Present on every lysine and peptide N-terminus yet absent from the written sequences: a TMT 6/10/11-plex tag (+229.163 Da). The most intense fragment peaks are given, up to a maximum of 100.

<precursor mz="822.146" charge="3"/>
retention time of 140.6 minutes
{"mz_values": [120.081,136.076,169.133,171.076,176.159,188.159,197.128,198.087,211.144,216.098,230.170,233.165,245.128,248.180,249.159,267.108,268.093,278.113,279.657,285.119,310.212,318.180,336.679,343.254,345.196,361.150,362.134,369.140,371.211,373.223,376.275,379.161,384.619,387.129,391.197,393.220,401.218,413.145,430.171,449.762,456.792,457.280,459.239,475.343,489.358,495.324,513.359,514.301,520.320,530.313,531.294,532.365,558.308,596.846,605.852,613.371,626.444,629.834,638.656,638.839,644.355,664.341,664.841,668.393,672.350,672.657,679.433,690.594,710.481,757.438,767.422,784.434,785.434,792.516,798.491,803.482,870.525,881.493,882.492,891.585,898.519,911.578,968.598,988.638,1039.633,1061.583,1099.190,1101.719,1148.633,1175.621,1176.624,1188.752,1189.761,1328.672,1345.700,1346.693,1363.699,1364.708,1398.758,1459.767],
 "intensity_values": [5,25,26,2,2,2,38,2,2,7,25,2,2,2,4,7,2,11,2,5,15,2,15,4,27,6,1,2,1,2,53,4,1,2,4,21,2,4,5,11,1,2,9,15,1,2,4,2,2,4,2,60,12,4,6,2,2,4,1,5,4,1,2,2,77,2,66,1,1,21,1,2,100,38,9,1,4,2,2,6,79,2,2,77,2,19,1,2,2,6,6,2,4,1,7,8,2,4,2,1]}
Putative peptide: DNVNIIYNTSLPVIFGVK
Confidence in the match: very strong
Other candidates: nothing close
PTMs: only the fixed ones
Matched intensity: 83%
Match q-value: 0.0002
From protein: Sulfide:quinone oxidoreductase, mitochondrial (Sqor, Q9VZF6)
Position in protein: 225-242
Protein's organism: Drosophila melanogaster
Annotation:
120.081,immonium F
136.076,immonium Y
169.133,internal PV-CO
197.128,internal PV
198.087,internal NT-H2O
211.144,internal LP
216.098,internal NT
230.170,cleaved tag
278.113,internal YN
310.212,internal LPV
318.180,internal IFG
345.196,b1+
361.150,internal YNT-H2O
376.275,y1+
379.161,internal YNT
391.197,internal IYN
457.280,internal PVIF
459.239,b2+
475.343,y2+
514.301,internal PVIFG
530.313,a3+
532.365,y3+
558.308,b3+
613.371,internal PVIFGV
644.355,a4+
672.350,b4+
679.433,y4+
757.438,a5+
767.422,b5-H2O+
785.434,b5+
792.516,y5+
870.525,a6+
881.493,b6-NH3+
882.492,b6-NH3+ M+1
891.585,y6+
898.519,b6+
988.638,y7+
1061.583,b7+
1101.719,y8+
1175.621,b8+
1176.624,b8+ M+1
1188.752,y9+
1345.700,b10-H2O+
1346.693,b10-H2O+ M+1
1363.699,b10+
1459.767,b11-NH3+

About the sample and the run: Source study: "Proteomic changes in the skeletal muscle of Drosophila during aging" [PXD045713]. Sample source (organism): Drosophila melanogaster. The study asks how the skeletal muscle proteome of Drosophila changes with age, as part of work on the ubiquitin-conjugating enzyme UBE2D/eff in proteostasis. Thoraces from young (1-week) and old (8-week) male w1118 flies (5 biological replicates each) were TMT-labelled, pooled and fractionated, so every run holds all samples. Sample details: run type: fraction series; strain: w1118; material: thorax (skeletal muscle), male; mixed conditions: age 1 week and 8 weeks; fraction: 10. Enzyme: trypsin. Instrument = Orbitrap Fusion; fragmentation = HCD.